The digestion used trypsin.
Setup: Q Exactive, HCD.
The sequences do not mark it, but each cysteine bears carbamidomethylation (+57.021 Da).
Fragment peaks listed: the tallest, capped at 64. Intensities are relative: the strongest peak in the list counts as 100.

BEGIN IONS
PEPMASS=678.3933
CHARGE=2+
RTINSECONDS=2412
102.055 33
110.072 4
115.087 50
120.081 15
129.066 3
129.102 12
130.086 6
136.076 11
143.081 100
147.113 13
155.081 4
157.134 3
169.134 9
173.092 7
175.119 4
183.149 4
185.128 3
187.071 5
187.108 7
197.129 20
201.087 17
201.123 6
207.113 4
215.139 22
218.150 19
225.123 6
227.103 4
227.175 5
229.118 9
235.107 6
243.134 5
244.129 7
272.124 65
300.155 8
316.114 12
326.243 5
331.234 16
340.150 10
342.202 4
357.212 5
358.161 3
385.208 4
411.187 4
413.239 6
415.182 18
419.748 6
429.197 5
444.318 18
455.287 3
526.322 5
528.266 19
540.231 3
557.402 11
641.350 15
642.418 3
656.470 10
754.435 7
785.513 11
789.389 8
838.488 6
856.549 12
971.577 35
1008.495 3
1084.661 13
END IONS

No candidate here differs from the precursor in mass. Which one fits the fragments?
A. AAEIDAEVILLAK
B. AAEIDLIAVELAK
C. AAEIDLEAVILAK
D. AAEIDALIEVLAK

Option A, AAEIDAEVILLAK.

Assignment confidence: very high, 99%
Peak identities:
mz,ion
147.113,y1
218.150,y2
331.234,y3
444.318,y4
557.402,y5
656.470,y6
785.513,y7
856.549,y8
971.577,y9
1084.661,y10
143.081,b2
272.124,b3
385.208,b4
129.102,y1-H2O
130.086,y1-NH3
201.123,y2-NH3
115.087,a2
244.129,a3
357.212,a4
157.134,internal LA-CO
173.092,internal AE-CO
185.128,internal LA
187.071,internal DA
201.087,internal AE
215.139,internal EI-CO
225.123,internal EI-H2O
227.175,internal IL
229.118,internal ID
243.134,internal EI
300.155,internal IDA
316.114,internal DAE
326.243,internal VIL
340.150,internal EID-H2O
342.202,internal EVI
358.161,internal EID
413.239,internal AEVI
415.182,internal DAEV
429.197,internal AEID
455.287,internal EVIL
102.055,immonium E